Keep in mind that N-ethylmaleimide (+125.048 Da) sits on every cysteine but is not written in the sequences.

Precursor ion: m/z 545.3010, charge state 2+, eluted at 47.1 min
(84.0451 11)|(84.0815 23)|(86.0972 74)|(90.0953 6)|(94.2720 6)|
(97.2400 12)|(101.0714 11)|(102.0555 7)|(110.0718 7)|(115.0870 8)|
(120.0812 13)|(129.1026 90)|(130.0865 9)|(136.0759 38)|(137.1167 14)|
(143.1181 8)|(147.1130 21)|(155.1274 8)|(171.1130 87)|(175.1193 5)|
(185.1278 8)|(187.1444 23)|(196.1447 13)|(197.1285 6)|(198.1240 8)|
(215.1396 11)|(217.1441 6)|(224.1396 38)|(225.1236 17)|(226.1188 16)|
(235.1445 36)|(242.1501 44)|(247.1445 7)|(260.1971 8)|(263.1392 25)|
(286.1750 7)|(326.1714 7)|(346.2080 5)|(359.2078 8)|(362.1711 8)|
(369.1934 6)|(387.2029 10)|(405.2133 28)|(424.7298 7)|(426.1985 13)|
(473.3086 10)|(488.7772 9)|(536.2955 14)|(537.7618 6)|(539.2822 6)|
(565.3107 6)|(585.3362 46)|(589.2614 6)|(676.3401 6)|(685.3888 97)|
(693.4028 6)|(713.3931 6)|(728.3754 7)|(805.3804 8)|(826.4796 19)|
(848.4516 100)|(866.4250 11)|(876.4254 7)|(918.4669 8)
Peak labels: 84.0815 = imm. K-17, 86.0972 = imm. L/I, 129.1026 = y(1)-18, 130.0865 = y(1)-17, 136.0759 = imm. Y, 147.1130 = y(1), 224.1396 = b(2)-18, 225.1236 = b(2)-17, 242.1501 = b(2), 260.1971 = y(2), 387.2029 = b(3)-18, 405.2133 = b(3), 424.7298 = y(7)(2+), 426.1985 = internal PDNV, 473.3086 = y(4), 488.7772 = y(8)(2+), 536.2955 = p-18(2+), 539.2822 = internal PDNVL, 685.3888 = y(6), 848.4516 = y(7)
Best candidate: (+42.01)-AKYPDNVLK - strong
PTMs: acetylation on the N-terminus
Chemical formula: C50H80N12O15
Calculated mass: 1088.5866 Da
Precursor error: +0.8 ppm
Explained intensity: 54%
Cleavages seen: 6 of 8
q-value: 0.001
Stretches of unproven order: P4-D5, N6-V7

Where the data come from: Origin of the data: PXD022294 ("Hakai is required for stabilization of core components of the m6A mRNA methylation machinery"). The sample is from Drosophila melanogaster. Sample details: strain: S2R+; material: cells; silac mix: Hakai knockdown (heavy) vs lacZ control knockdown (light), forward. Enzyme used for proteolysis: trypsin. Fragmentation was carried out by HCD, with Q Exactive Plus as the instrument.